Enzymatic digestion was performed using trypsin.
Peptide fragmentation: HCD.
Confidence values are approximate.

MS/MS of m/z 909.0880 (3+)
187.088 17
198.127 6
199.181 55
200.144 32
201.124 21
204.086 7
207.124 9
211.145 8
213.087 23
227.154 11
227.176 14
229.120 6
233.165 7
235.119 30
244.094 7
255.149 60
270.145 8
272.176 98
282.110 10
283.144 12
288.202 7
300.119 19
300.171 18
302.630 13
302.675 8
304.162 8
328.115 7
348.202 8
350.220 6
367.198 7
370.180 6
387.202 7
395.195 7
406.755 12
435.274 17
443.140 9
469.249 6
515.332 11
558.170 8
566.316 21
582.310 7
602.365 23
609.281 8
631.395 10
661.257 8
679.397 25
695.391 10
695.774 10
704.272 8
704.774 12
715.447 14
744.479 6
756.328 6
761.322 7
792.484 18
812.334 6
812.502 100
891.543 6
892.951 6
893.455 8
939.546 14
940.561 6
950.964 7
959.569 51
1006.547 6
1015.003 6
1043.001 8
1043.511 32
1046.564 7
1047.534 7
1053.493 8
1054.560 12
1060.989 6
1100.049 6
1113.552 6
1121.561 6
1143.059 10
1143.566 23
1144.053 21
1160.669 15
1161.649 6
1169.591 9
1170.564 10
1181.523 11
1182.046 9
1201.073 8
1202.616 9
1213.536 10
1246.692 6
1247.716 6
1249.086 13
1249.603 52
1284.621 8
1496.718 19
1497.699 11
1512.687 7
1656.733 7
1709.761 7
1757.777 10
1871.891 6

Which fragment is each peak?
272.176 (a2+), 679.397 (y5+), 566.316 (y4+), 1496.718 (y12+), 792.484 (y6+), 300.171 (b2+), 435.274 (y3+), 939.546 (y7+), 1054.560 (y8+), 1213.536 (y20++), 1757.777 (y14+), 1169.591 (y9+), 443.140 (internal PDDD), 348.202 (internal PHL), 558.170 (internal PDDDD), 609.281 (internal PHLTC[Carbamidomethyl]), 1284.621 (y10+), 288.202 (y2+), 387.202 (b3+), 328.115 (internal PDD), 1656.733 (y13+)

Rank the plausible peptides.
WLSSM[Oxidation]PHLTC[Carbamidomethyl]PDDDDFLLMFLR (95%)

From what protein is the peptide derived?
Alpha tocopherol transfer protein (EmuJ_000758000, A0A068Y5G0), residues 36 to 57 (not unique: other genes encoding it, 2).

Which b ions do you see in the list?
b2 and b3.

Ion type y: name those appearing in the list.
y2, y3, y4, y5, y6, y7, y8, y9, y10, y12, y13, y14 and y20.

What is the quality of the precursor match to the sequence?
By calculation the m/z is 909.0868, which means an error of +1.3 ppm.